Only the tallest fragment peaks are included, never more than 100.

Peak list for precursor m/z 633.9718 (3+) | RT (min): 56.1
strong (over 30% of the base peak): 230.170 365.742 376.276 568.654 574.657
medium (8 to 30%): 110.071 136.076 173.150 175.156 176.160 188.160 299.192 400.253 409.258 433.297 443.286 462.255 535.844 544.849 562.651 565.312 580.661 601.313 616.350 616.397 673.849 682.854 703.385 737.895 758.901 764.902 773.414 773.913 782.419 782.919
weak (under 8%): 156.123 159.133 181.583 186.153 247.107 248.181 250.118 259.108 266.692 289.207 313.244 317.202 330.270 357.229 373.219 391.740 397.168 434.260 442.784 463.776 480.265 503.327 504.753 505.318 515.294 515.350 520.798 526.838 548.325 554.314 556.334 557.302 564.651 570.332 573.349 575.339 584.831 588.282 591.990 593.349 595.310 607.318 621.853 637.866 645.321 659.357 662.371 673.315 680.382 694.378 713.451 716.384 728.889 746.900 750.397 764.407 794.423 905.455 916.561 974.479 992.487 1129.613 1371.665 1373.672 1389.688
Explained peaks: y1 at 376.28, y2^2 at 266.69, y4^2 at 365.74, b1 at 397.17, b3 at 673.32, y2-NH3 at 515.35, y3-NH3 at 616.40, y4-NH3 at 713.45, y4-NH3^2 at 357.23, y5-H3PO4^2 at 400.25, y6-H2O^2 at 504.75, y8-H3PO4 at 1129.61, y8-H3PO4^2 at 565.31, y9-H3PO4^2 at 621.85, y10-H3PO4^2 at 703.39, b2-H3PO4 at 462.26, b3-H3PO4 at 575.34, b4-H3PO4 at 662.37, b6-H3PO4 at 905.46, a3 at 645.32, parent-H3PO4^3 at 601.31, imm Y at 136.08, intact tag at 230.17
Ranking: {"(tmt)-S(ph)YLSNES(ph)PTRK(tmt)": 0.99}
Modified residues: a TMT 6/10/11-plex tag on the N-terminus, phosphorylation on S1, phosphorylation on S7 and a TMT 6/10/11-plex tag on K11 | Chemical formula: C70[13C]8H130N18[15N]2O30P2 | Theoretical neutral mass: 1898.8946 Da | Precursor neutral mass: 1898.894 Da

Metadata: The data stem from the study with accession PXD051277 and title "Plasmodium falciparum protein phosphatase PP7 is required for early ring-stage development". Sample organism: Plasmodium falciparum 3D7. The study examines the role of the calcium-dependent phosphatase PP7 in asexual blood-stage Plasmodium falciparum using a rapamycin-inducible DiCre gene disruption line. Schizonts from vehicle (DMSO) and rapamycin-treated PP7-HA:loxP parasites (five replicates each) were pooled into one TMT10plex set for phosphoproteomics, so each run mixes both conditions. Conditions of this sample: strain: 3D7 DiCre PP7-HA:loxP; material: schizonts (saponin-lysed parasite pellet); medium: RPMI 1640 with Albumax II in human erythrocytes; extract: SMOAC phosphopeptide enrichment, basic reversed-phase fractionation; tmt channels: vehicle (DMSO) vs rapamycin-induced PP7 disruption, 5 each; fraction: fraction 4. The proteins underwent trypsin digestion. MS2 spectra: HCD, acquired on Orbitrap Eclipse.